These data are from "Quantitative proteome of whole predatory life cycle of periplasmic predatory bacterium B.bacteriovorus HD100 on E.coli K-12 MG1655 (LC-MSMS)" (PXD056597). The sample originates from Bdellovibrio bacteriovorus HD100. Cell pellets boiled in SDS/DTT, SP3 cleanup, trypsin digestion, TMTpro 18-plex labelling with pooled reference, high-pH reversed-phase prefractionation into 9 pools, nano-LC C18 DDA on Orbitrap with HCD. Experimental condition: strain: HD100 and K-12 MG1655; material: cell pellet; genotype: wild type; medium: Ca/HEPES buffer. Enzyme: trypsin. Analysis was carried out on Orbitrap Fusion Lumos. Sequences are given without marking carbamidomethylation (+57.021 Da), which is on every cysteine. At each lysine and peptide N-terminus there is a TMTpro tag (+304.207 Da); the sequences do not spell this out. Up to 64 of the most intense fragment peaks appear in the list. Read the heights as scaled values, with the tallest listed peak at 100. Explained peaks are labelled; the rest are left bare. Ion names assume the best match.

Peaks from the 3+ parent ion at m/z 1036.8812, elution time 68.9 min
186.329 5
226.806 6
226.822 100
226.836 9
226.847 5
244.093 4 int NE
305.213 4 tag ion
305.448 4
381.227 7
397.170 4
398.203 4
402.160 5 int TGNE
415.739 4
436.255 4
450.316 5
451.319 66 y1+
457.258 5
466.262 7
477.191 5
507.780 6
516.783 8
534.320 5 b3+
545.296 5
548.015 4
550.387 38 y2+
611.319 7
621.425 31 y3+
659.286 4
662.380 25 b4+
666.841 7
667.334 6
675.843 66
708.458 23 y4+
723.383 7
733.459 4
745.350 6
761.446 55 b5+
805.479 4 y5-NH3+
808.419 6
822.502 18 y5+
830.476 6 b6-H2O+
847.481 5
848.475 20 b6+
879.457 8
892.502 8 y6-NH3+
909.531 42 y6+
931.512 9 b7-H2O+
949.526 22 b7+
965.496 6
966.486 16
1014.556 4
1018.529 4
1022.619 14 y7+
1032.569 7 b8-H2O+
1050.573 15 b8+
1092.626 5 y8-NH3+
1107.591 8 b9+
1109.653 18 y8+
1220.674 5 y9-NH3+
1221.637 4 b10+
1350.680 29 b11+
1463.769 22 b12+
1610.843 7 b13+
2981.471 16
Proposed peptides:
* AGTQVSTTGNEIFSSSQSLSNSAVK: very strong
Calculated monoisotopic mass: 3107.6232 Da
Mass error: -0.5 ppm
From protein: Chemotaxis protein (B9G79_03390, A0A1Z3N5B9)
Order not shown by the fragments: A1-T3, S14-Q17